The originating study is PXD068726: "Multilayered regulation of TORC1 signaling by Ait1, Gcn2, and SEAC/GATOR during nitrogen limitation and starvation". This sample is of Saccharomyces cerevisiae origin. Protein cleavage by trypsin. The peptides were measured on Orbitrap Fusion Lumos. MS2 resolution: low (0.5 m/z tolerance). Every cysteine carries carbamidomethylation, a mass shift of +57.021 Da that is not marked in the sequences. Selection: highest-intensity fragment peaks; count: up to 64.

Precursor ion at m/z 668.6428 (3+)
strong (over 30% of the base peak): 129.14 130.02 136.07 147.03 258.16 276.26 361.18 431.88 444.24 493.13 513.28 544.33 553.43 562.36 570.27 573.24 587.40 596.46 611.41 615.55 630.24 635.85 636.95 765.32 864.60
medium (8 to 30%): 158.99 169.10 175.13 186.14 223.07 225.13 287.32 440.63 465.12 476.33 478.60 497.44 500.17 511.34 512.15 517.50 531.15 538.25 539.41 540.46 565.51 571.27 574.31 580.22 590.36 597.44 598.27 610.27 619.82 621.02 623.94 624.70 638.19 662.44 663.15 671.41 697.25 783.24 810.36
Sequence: EEDHSGKPPTITTS[+79.9663]PAEK
Conf.: moderate
Runners-up: EEDHSGKPPTITT[+79.9663]SPAEK (very low)
Too few site-determining ions to place the modification firmly.
Source protein: Down-regulator of invasive growth 2 (DIG2, Q03373) | Protein's organism: Saccharomyces cerevisiae | Observed mass: 2002.907 Da
Ions assigned (best match):
444.24,y4
129.14,y1-H2O
611.41,y5 or y11++
635.85,prec-H3PO4+++
147.03,y1
553.43,b15+++
276.26,y2
513.28,y5-H3PO4
596.46,b11++
783.24,b7
598.27,b5
580.22,b5-H2O
511.34,b4
697.25,b13++